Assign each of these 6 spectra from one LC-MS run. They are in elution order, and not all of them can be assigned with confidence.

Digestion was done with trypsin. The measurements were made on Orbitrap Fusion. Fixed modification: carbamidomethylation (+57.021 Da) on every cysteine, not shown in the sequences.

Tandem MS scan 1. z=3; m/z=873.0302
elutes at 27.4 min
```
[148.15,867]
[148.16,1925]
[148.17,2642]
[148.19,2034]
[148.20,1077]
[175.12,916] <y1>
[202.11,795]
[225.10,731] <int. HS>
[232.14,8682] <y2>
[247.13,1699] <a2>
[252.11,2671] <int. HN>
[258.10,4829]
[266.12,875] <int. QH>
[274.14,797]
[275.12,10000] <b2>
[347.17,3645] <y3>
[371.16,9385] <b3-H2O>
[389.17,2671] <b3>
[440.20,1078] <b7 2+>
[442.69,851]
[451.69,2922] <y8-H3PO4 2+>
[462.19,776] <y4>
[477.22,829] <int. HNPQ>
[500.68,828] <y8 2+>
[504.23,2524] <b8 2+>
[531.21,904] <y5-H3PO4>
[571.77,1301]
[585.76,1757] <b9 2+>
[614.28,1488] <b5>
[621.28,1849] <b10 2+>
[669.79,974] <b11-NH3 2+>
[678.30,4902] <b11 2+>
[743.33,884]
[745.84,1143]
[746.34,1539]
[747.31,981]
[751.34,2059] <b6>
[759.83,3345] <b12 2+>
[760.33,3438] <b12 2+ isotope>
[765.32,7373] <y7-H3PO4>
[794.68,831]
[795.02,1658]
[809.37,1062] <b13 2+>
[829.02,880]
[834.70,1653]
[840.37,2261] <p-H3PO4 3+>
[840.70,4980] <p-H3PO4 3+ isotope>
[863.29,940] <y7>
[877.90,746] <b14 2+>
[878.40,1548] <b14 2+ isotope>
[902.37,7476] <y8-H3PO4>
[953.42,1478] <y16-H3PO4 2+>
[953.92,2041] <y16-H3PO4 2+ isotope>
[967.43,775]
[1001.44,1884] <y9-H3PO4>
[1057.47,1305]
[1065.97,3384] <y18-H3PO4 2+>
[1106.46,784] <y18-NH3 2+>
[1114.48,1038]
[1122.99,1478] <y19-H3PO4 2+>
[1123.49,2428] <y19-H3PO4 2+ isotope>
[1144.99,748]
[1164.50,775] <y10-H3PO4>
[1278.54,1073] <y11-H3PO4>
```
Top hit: HHNPQHQQYANYVHSFS[Phospho]DDGR, 75%; alternatively HHNPQHQQYANYVHS[Phospho]FSDDGR, 20%
The peaks do not settle the modification site.
Precursor neutral mass: 2616.069 Da

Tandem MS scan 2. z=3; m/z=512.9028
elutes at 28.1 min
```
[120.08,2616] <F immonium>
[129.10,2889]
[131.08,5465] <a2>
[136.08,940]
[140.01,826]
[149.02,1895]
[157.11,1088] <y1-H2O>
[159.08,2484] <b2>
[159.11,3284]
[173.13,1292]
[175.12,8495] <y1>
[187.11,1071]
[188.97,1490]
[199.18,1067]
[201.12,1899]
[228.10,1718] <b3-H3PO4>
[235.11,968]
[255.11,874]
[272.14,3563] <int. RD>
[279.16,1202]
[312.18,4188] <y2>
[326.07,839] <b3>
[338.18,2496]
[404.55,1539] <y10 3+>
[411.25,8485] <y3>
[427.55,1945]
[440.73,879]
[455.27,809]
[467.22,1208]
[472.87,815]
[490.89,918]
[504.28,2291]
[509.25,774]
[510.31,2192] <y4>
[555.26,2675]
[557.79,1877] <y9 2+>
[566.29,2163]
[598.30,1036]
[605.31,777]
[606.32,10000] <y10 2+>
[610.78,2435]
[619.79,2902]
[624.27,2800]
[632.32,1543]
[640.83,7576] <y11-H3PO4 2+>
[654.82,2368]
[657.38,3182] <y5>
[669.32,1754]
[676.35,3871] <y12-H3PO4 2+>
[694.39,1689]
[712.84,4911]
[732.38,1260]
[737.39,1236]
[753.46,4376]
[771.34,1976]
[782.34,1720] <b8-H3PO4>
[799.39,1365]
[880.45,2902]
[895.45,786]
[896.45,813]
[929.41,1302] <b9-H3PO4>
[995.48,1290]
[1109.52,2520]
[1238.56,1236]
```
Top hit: SAS[Phospho]PARDDFVVHR, 99%
PTMs: phosphorylation on S3 | Precursor neutral mass: 1535.687 Da

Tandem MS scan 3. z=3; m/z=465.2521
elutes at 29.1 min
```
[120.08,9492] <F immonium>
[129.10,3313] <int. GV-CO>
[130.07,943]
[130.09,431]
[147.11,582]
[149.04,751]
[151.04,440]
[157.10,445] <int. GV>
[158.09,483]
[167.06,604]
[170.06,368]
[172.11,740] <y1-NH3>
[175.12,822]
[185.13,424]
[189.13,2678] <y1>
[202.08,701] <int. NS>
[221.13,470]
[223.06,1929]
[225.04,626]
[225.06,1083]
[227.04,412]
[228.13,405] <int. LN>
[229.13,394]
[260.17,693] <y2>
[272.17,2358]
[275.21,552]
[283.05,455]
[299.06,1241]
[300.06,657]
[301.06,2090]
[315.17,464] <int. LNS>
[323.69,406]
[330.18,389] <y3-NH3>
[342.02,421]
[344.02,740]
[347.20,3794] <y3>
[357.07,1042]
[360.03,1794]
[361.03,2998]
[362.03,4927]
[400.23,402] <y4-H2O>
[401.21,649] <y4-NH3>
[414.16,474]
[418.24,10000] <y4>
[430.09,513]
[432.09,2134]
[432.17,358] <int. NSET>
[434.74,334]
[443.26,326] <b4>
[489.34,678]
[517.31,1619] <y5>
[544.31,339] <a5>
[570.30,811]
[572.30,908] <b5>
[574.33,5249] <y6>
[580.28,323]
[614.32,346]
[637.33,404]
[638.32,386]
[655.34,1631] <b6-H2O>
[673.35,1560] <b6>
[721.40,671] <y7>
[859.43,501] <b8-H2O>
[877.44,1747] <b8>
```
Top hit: KLNSETFGVASAR[Methyl], 90%
PTMs: methylation on R13 | Precursor neutral mass: 1392.734 Da

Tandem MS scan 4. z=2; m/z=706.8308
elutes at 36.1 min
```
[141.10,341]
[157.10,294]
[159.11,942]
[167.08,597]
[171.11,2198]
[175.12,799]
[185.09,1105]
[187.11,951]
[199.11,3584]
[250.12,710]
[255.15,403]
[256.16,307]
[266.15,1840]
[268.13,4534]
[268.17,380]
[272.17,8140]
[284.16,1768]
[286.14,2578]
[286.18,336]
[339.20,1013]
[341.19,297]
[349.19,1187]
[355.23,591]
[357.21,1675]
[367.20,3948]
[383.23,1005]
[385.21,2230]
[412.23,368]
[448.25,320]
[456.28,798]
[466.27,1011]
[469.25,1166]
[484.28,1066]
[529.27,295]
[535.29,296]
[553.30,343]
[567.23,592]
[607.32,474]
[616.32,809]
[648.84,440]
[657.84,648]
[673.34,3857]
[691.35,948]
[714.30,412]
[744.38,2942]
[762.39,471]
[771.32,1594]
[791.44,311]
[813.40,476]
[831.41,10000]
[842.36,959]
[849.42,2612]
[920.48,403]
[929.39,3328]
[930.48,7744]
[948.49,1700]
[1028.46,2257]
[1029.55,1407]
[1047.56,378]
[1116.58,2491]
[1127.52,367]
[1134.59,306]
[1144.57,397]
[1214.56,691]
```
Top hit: no peptide assigned
Precursor neutral mass: 1411.647 Da

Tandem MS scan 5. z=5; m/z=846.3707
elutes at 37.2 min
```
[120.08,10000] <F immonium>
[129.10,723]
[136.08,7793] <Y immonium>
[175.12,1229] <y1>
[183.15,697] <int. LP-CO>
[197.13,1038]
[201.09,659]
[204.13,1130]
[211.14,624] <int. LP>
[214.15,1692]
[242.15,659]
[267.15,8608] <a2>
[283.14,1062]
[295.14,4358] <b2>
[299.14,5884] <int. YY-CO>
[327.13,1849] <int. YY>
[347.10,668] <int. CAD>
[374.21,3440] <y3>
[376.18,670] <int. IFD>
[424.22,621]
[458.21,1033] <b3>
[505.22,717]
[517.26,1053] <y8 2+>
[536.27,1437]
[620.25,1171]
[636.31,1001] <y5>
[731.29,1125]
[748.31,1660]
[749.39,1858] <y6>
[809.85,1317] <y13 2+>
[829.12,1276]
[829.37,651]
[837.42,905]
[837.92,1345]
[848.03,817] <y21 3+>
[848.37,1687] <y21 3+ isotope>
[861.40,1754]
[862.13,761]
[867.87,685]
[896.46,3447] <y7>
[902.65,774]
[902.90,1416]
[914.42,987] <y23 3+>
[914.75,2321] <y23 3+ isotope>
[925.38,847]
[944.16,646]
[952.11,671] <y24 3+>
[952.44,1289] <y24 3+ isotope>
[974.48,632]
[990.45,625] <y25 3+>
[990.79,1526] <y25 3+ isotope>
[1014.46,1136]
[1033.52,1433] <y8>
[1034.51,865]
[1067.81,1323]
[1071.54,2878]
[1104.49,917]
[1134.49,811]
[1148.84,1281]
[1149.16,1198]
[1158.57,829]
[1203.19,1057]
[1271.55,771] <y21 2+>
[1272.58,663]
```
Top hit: FFYYYDQCADIAKPDRLPDDDGACCHHFIFDAQR with an M+1 precursor, 90%
PTMs: only the fixed ones | Precursor neutral mass: 4226.817 Da (M+1 peak)

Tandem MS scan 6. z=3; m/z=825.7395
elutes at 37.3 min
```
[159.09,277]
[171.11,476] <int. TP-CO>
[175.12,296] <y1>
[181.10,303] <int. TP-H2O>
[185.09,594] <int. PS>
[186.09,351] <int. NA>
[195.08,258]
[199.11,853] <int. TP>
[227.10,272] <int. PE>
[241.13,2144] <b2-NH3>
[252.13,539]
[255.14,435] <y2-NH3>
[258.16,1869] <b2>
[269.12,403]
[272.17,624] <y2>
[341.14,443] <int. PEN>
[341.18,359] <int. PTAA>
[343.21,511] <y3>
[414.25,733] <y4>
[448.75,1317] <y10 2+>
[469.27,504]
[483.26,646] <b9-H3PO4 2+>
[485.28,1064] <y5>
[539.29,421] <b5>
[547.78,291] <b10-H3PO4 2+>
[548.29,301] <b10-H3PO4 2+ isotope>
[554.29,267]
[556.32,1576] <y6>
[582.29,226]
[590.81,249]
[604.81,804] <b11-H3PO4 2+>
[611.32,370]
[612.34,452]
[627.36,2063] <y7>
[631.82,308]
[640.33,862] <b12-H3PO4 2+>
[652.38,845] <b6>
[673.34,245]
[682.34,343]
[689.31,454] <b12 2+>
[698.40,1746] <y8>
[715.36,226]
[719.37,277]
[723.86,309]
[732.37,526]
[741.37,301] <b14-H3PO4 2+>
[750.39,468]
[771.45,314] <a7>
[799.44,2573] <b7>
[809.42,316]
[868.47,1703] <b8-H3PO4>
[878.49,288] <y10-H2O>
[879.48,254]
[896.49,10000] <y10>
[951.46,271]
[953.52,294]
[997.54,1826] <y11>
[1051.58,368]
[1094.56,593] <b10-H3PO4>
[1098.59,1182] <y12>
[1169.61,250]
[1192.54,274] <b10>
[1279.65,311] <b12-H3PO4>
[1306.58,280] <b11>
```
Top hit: TRPPSLFS[Phospho]PENATTPTAAAAAAPR, 95%
PTMs: phosphorylation on S8 | Precursor neutral mass: 2474.197 Da